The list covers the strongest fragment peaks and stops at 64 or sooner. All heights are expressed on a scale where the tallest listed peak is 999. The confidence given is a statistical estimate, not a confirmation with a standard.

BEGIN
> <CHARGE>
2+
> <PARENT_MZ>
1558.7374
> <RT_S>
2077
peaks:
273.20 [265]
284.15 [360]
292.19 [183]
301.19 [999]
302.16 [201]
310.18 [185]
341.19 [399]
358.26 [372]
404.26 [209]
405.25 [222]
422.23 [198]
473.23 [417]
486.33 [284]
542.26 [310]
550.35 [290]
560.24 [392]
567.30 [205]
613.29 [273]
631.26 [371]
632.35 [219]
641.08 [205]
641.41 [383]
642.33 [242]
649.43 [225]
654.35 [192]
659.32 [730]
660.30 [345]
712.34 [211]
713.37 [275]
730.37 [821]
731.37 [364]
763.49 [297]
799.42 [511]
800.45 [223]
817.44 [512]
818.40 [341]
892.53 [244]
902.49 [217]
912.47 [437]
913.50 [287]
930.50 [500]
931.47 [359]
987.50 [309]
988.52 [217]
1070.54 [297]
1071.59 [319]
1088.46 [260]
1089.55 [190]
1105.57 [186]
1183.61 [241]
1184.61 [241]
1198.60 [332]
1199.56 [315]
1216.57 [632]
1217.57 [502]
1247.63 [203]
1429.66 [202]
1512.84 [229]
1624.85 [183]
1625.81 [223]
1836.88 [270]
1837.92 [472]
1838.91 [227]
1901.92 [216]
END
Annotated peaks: a2 273.20 | b2 301.19 | b3 358.26 | y3-H2O 404.26 | y3-NH3 405.25 | y3 422.23 | b4 473.23 | b5-H2O 542.26 | y4 550.35 | b5 560.24 | b6-H2O 641.41 | b6 659.32 | b6 isotope 660.30 | b7-H2O 712.34 | y5 713.37 | b7 730.37 | b7 isotope 731.37 | b8-H2O 799.42 | b8-H2O isotope 800.45 | b8 817.44 | b8 isotope 818.40 | a9 or y15^2+ 902.49 | b9-H2O 912.47 | b9-H2O isotope 913.50 | b9 930.50 | b9 isotope 931.47 | b10 987.50 | b10 isotope 988.52 | b11-H2O 1070.54 | b11 1088.46 | b11 isotope 1089.55 | b12-H2O 1198.60 | b12-H2O isotope 1199.56 | b12 1216.57 | b12 isotope 1217.57 | y9 1247.63
Putative peptide: YHGDSVASLGTQPDLGSALYQENYKQM(ox)K (confidence 99%)
PTMs: oxidation on M27
Formula: C135H206N36O47S
Calculated monoisotopic mass: 3115.4557 Da
Precursor mass error: +1.5 ppm
Explained intensity: 65%
Backbone bonds with an ion: 15 of 27
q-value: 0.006
Protein match: Methylcrotonoyl-CoA carboxylase beta chain, mitochondrial (MCCC2, Q9HCC0)
Location: 23-50

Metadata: Sample organism: Homo sapiens. Recorded for this sample: strain: HEK293A; material: cells; genotype: co-transfected NTD-RRP1B and CTD-PP1g split TurboID; treatment: biotin labeling; time: 4 h biotin labeling; extract: streptavidin affinity purification, on-bead digestion. The digestion used trypsin. Peptides were fragmented with HCD and the spectra were recorded on LTQ Orbitrap. The fragment scans are low resolution (about ±0.5 m/z).